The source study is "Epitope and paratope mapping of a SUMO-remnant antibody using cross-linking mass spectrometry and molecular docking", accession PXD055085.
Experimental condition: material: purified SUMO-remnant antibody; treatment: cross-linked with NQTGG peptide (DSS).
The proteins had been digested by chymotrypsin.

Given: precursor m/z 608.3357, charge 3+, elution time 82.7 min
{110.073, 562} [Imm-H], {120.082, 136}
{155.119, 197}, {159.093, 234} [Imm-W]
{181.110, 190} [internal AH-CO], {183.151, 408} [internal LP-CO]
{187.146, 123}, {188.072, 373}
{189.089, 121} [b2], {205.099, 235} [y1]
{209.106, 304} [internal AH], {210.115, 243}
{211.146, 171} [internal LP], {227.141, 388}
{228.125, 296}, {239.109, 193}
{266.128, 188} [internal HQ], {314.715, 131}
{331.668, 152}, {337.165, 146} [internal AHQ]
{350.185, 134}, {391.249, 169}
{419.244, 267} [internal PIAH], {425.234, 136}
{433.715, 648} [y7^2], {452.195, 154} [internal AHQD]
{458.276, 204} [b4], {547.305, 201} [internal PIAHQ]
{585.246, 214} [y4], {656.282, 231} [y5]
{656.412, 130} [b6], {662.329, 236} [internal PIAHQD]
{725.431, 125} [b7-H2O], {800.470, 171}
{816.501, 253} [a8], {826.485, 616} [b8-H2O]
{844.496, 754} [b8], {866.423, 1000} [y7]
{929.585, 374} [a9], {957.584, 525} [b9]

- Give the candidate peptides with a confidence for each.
  #1 STIRVVSTLPIAHQDW (99%)

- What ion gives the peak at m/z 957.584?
  The signal at m/z 957.584 corresponds to b9, namely the first 9 residues (STIRVVSTL), charge 1+.

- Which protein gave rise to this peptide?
  Immunoglobulin heavy constant mu (IGHM, G1THZ6, Oryctolagus cuniculus), residues 188 to 203.

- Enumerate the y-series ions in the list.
  y1, y4, y5 and y7.

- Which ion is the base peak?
  m/z 866.423 is due to y7, that is, the last 7 residues (PIAHQDW), charge 1+.